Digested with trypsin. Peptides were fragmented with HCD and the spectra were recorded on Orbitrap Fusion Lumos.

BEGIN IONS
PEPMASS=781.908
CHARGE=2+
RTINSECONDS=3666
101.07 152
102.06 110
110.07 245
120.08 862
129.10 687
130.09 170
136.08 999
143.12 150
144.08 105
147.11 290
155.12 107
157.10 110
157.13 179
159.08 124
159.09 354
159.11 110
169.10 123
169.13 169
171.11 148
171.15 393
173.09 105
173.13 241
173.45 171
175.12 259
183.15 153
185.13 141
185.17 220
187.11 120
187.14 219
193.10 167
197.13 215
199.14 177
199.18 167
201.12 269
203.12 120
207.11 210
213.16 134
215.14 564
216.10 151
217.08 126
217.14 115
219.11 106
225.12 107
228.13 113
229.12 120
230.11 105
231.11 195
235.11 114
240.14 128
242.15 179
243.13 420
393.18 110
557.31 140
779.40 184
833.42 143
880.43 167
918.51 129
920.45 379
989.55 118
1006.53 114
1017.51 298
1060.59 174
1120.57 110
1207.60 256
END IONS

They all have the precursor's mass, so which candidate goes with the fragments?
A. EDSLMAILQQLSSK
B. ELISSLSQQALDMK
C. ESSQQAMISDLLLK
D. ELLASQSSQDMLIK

Pick B, ELISSLSQQALDMK. b and y ion matches: 1 for A, 7 for B, 2 for C and 3 for D.

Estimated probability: 99%
Ions assigned: 129.10 is y1-18; 215.14 is a2; 243.13 is b2; 920.45 is y8; 147.11 is y1; 1207.60 is y11; 130.09 is y1-17; 101.07 is imm(Q); 833.42 is y7; 102.06 is a1; 1120.57 is y10; 393.18 is y3; 225.12 is b2-18